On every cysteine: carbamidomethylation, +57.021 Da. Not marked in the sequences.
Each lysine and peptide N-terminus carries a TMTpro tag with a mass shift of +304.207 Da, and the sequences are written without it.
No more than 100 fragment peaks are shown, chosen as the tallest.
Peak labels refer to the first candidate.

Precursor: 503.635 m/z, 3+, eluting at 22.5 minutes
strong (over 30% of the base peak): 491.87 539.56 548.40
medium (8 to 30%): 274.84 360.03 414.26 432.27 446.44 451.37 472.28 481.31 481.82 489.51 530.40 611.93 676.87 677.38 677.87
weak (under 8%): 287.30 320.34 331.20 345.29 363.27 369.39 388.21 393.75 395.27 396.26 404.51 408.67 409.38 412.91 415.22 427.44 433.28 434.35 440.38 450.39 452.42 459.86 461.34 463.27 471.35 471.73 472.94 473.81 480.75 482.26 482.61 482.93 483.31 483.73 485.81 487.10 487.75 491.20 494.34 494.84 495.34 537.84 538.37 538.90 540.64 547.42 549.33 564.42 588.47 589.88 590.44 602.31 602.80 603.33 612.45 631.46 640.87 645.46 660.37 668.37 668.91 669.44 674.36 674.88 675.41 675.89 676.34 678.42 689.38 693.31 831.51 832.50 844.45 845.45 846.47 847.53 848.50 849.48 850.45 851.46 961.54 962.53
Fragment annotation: 451.37 (y1), 548.40 (y2), 274.84 (y2^2), 590.44 (b2), 360.03 (b3^2), 848.50 (b4), 961.54 (b5), 481.31 (b5^2), 472.28 (b5-H2O^2), 452.42 (y1+i), 549.33 (y2+i), 962.53 (b5+i)
Top candidate: EREELPK
Est. probability: 95%
Close rivals: none
Mods: only the fixed ones
Chemical formula: C54[13C]14H115N13[15N]4O20
Calculated monoisotopic mass: 1507.8855 Da
Matched intensity: 19%
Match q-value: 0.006
Protein's organism: Homo sapiens
Precursor neutral mass: 1507.883 Da
Residues whose order the peaks leave open: E1-R2

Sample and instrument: Sample from Homo sapiens. Chemical proteomic (activity-based protein profiling) study of bicyclopyrrolidine acrylamide stereoprobes to find proteins they engage stereoselectively in human cancer cells, leading to a TRMT112 ligand that acts only in the METTL5 complex. These runs are fractions of one TMT multiplex from protein-directed ABPP in Ramos cells pretreated with non-alkyne competitors or DMSO and then with stereomatched alkyne probes. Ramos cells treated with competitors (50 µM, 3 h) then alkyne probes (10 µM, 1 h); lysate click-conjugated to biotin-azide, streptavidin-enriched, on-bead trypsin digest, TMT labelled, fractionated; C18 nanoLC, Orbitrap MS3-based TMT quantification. Sample details: strain: Ramos; material: cells; extract: streptavidin enrichment of probe-labelled proteins (protein-directed ABPP); method: TMT multiplex, MS3, Orbitrap; multiplexed conditions: DMSO or competitors FWG-1A, FWG-1B, FWG-2A, FWG-2B (50 µM, 3 h) followed by alkyne probes FWG-3A, FWG-3B, FWG-4A, FWG-4B (10 µM, 1 h); fraction: 06. enzyme=trypsin. The method of fragmentation was CID. MS2 resolution: low (0.5 m/z tolerance).